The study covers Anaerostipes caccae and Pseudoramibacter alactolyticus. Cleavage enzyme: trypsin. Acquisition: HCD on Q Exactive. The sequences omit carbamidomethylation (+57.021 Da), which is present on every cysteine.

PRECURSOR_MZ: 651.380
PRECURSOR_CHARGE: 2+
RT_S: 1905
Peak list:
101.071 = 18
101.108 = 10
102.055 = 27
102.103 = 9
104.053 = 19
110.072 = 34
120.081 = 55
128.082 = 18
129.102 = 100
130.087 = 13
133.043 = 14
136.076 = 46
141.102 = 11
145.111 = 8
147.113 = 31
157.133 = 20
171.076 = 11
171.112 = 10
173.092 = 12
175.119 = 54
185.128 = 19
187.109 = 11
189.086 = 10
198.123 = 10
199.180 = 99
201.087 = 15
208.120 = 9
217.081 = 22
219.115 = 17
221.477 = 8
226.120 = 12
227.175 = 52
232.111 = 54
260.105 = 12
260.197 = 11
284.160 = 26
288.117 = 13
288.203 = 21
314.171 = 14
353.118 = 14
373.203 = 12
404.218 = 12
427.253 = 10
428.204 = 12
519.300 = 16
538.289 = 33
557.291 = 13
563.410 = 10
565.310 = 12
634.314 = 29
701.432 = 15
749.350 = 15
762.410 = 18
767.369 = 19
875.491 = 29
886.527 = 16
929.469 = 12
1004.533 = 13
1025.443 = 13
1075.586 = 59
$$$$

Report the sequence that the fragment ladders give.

The precursor at m/z 651.380, charge 2+, has a neutral mass of 1300.745 Da.

y ions, from the C-terminus, starting at water plus a proton (19.018):
y1 147.113: +128.095 = K
y2 260.197: +113.084 = L/I
y4 519.300: +259.103 = a gap that could be C(+57.02) + V, or M + Q
y5 634.314: +115.014 = D
y6 762.410: +128.096 = K
y7 875.491: +113.081 = L/I
y8 1004.533: +129.042 = E
y9 1075.586: +71.053 = A
The last y ion falls 226.17 short of MH+, which corresponds to tentatively L/I + L/I

b ladder (N-terminus first), start = proton (1.007):
b2 227.175: +226.168 = tentatively L/I + L/I
b4 427.253: +200.078 = a gap that could be A + E

These steps get as far as [226.168]AELKD[259.103]LK, leaving the gaps open. Leu and Ile weigh the same, so both are written L.

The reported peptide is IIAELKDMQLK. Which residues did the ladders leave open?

- II: calculated 226.168, observed 226.168
- MQ: calculated 259.099, observed 259.103
Calculated mass 1300.742 Da; observed 1300.745 Da.

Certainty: secure
Fragment ions:
101.07	Imm-Q
101.11	Imm-K
102.06	Imm-E
104.05	Imm-M
129.10	y1-H2O+
130.09	y1-NH3+
147.11	y1+
199.18	a2+
227.18	b2+
260.20	y2+
314.17	internal IAE
373.20	y6-NH3++
427.25	b4+
519.30	y4+
538.29	y9++
634.31	y5+
762.41	y6+
875.49	y7+
1004.53	y8+
1075.59	y9+